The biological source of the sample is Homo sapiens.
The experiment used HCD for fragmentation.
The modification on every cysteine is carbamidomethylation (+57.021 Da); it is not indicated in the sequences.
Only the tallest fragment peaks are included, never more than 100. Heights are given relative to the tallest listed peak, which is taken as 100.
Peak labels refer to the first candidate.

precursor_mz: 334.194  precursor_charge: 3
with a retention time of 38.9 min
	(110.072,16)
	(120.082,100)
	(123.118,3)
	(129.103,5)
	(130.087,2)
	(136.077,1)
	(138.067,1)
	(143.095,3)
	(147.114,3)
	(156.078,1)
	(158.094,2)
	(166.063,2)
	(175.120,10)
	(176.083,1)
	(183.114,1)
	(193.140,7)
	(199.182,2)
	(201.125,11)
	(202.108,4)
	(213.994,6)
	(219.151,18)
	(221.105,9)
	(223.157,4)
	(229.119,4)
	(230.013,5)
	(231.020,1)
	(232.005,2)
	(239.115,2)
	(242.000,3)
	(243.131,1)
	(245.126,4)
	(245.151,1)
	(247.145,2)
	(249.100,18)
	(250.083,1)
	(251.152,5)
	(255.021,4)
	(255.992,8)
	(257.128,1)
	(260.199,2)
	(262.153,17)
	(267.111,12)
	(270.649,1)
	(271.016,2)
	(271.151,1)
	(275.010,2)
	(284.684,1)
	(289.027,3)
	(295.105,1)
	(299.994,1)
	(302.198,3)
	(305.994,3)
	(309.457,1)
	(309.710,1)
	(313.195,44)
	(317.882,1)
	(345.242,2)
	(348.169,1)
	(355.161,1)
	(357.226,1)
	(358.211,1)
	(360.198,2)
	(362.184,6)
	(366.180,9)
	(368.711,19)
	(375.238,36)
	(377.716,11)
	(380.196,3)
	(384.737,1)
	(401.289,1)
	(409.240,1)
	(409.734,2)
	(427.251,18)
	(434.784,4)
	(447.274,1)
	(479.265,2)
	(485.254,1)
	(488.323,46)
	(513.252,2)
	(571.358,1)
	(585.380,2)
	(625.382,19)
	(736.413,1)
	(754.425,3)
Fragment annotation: 110.072 [H immonium], 120.082 [F immonium], 158.094 [y1-NH3], 175.120 [y1], 183.114 [internal IS-H2O], 201.125 [internal IS], 219.151 [a2], 223.157 [internal HL-CO], 229.119 [internal VE], 239.115 [internal EH-CO], 245.126 [y2-NH3], 247.145 [b2], 249.100 [internal EH-H2O], 251.152 [internal HL], 257.128 [b4(2+)], 262.153 [y2], 267.111 [internal EH], 313.195 [y5(2+)], 348.169 [internal VEH-H2O], 357.226 [y3-H2O], 358.211 [y3-NH3], 362.184 [internal EHL-H2O], 366.180 [internal VEH], 368.711 [y6-H2O(2+)], 375.238 [y3], 377.716 [y6(2+)], 380.196 [internal EHL], 427.251 [y7(2+)], 479.265 [internal VEHL], 485.254 [a4], 488.323 [y4], 513.252 [b4], 625.382 [y5], 736.413 [y6-H2O], 754.425 [y6]
Interpretation: FVEHLISR
Confidence: 99%
Molecular formula: C46H73N13O12
Calculated monoisotopic mass: 999.5502 Da
Share of listed intensity explained: 79%
Backbone bonds with an ion: 7 of 7
Order not shown by the fragments: none